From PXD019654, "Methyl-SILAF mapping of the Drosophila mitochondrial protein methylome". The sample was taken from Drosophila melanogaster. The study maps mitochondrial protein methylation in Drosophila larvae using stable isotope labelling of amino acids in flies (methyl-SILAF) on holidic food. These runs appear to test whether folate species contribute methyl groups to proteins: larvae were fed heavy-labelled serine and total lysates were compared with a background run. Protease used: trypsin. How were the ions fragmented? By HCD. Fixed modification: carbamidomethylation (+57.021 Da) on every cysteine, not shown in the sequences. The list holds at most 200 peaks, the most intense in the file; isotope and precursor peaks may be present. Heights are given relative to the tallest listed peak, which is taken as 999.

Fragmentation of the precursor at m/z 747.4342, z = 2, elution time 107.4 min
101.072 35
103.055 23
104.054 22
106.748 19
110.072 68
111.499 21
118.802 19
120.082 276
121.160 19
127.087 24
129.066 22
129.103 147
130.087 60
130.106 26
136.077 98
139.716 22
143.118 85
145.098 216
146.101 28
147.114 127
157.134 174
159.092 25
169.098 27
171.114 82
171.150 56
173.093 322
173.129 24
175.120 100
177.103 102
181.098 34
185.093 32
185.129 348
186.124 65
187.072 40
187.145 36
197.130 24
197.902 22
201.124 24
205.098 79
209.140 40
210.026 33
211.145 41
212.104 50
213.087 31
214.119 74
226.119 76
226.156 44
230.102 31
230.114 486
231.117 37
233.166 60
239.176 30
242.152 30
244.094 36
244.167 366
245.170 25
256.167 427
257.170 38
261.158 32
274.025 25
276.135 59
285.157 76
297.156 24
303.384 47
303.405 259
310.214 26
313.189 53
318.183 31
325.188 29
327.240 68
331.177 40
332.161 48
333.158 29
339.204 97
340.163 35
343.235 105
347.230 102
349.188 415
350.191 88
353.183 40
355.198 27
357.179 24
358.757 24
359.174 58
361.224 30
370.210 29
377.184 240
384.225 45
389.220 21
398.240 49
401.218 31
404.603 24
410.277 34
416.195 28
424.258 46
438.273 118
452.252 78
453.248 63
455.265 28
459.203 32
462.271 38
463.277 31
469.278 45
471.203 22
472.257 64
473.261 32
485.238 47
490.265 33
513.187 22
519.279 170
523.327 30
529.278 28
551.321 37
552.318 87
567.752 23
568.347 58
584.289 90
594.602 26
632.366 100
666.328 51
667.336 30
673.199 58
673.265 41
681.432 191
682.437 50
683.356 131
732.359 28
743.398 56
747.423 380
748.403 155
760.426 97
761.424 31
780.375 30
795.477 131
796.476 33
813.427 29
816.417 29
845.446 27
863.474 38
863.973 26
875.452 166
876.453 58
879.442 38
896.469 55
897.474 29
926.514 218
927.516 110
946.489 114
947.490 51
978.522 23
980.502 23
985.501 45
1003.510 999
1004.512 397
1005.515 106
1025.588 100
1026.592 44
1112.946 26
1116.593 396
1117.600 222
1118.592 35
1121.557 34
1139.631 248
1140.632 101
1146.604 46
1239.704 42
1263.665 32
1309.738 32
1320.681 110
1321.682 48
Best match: ALAVNVMNPQIVPK 0.99
PTMs: none
Elemental formula: C67H116N18O18S
Precursor mass error: +6.9 ppm
Explained intensity: 29%
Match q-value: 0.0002
Species: Drosophila melanogaster
Neutral mass: 1492.854 Da
Cleavage: one end was not made by the enzyme
Order taken from the database: A1-L2, P9-I11
Peak annotations: y1 at 147.11, y2 at 244.17, y3 at 343.24, y6 at 681.43, y7 at 795.48, y7²⁺ at 398.24, y8 at 926.51, y9 at 1025.59, y10 at 1139.63, y12 at 1309.74, b2 at 185.13, b3 at 256.17, b5 at 469.28, b6 at 568.35, b8 at 813.43, y1-H2O at 129.10, y1-NH3 at 130.09, y2-H2O at 226.16, b5-NH3 at 452.25, b6-NH3 at 551.32, a2 at 157.13, internal-AVN at 285.16, internal-IVP at 310.21, internal-VNV at 313.19, internal-PQI at 339.20, internal-NPQ at 340.16, internal-AVNV at 384.23, internal-PQIV at 438.27, internal-NPQI at 453.25, internal-NVMN at 459.20, internal-MNPQ at 471.20, immonium Q at 101.07, immonium M at 104.05, y1-H2O+i at 130.11, y2+i at 245.17, b3+i at 257.17, y6+i at 682.44, y7+i at 796.48, y8+i at 927.52, y9+i at 1026.59, y10+i at 1140.63